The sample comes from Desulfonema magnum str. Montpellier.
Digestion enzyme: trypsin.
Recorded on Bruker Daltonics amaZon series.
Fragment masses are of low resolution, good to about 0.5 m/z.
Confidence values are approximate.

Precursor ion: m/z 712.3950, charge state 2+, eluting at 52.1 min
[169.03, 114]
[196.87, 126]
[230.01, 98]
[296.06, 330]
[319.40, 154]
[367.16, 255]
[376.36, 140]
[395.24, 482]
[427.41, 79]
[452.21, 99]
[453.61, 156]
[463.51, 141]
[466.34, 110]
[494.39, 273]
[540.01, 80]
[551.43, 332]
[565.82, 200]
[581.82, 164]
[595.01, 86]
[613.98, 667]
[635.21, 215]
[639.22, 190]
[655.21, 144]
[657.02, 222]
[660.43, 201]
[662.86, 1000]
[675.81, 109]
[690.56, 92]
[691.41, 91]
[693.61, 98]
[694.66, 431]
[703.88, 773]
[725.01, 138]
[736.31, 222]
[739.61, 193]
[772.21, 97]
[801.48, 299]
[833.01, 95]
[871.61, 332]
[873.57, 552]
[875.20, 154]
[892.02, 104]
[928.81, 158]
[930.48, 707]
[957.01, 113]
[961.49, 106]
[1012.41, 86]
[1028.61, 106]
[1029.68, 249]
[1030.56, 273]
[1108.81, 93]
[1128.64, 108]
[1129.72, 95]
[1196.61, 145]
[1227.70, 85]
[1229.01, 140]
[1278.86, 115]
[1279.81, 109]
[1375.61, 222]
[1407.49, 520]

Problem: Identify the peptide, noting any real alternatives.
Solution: VPVVVGHIC(cam)SGATK
Match confidence: near certain, 99%

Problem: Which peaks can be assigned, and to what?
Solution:
319.40	y3
376.36	y4
463.51	y5
736.31	y7
873.57	y8
930.48	y9
1029.68	y10
1128.64	y11
1227.70	y12
662.86	y13²⁺
296.06	b3
395.24	b4
494.39	b5
551.43	b6
801.48	b8
961.49	b9
1030.56	b10-H2O
169.03	a2
367.16	a4
466.34	a5
703.88	p-H2O²⁺
1129.72	y11 isotope